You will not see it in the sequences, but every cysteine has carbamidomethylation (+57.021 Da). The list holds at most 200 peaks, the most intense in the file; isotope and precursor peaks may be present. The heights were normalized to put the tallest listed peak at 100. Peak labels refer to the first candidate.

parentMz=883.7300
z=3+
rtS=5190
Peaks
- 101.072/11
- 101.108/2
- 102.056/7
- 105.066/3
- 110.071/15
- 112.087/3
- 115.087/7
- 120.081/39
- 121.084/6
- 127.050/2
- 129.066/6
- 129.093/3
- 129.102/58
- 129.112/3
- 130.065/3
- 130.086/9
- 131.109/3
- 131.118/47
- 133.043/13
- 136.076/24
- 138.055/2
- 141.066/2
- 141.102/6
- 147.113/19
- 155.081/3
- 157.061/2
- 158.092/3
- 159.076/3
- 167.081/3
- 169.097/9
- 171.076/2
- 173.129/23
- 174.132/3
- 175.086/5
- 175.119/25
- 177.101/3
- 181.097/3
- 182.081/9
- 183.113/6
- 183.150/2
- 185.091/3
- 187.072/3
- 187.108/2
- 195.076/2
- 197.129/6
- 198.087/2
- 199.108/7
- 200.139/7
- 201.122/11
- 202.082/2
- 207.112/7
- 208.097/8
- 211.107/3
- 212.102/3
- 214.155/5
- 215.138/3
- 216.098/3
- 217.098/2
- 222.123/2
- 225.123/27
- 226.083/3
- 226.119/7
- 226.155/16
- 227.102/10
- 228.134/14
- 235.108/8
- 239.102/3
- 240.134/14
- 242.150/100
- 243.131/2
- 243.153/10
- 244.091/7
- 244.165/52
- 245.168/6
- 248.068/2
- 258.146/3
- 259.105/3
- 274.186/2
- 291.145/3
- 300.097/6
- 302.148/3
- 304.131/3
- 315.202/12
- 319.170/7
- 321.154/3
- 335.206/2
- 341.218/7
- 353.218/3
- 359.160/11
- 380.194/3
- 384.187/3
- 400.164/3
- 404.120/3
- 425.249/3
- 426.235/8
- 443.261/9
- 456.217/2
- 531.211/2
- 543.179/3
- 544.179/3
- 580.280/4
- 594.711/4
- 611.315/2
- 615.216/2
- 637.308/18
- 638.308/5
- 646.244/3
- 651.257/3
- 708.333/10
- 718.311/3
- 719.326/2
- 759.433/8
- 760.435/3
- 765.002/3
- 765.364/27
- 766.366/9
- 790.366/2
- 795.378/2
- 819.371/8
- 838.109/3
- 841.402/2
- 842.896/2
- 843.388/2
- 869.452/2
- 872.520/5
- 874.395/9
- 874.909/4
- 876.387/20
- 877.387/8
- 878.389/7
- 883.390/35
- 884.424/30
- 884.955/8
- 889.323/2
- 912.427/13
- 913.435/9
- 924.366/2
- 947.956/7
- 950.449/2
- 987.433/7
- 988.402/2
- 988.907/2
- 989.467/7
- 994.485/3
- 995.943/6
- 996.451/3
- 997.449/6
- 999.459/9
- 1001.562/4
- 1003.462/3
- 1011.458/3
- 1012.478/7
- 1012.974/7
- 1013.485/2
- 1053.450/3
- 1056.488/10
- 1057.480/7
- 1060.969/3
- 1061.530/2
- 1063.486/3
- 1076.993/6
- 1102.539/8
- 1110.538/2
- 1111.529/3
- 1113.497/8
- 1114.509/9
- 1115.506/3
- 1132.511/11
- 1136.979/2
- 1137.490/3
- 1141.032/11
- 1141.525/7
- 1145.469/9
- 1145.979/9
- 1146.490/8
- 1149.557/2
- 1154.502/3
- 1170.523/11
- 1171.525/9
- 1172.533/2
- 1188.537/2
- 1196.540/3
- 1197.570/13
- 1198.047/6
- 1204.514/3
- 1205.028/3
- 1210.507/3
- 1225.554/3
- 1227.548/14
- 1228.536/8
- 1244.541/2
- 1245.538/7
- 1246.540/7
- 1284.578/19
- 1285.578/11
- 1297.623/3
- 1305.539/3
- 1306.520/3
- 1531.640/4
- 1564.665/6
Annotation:
175.119 → y1+ +R
319.170 → y3+ +GS
580.280 → y6+ +GGF
637.308 → y7+ +G
708.333 → y8+ +A
765.364 → y9+ +G
912.427 → y10+ +F
999.459 → y11+ +S
1056.488 → y12+ +G
1113.497 → y13+ +G
1170.523 → y14+ +G
1227.548 → y15+ +G
1284.578 → y16+ +G
1531.640 → y18+ +SC
1225.554 → y28++
222.123 → b3++ +[Carbamyl]-RRS
158.092 → y1-NH3+
302.148 → y3-NH3+
1210.507 → y15-NH3+
1188.537 → b12-NH3+
112.087 → imm(R-NH3)
120.081 → imm(F)
129.112 → imm(R)
133.043 → imm(C(cam))
121.084 → imm(F) 13C
638.308 → y7+ 13C
766.366 → y9+ 13C
913.435 → y10+ 13C
1114.509 → y13+ 13C
1115.506 → y13+ 13C2
1171.525 → y14+ 13C
1172.533 → y14+ 13C2
1285.578 → y16+ 13C
ID: [Carbamyl]-RRSGGGGGRFSSCGGGGGSFGAGGGFGSR
Confidence: high, 99%
PTMs: carbamylation on the N-terminus
Chemical formula: C105H161N43O37S
Calculated mass: 2648.1759 Da
Error: -2.9 ppm
Share of listed intensity explained: 21%
Bonds covered: 16 of 28
Protein: Keratin, type II cytoskeletal 1 (KRT1, P04264)
Position in protein: 37-65
Protein's organism: Homo sapiens
Precursor neutral mass: 2648.168 Da

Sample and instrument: Source organism: Homo sapiens. Sample conditions: material: peripheral blood mononuclear cells; treatment: inflammatory stimulation; extract: nuclear proteins; method: Q Exactive LC-MS/MS. Fragment ions were generated by HCD.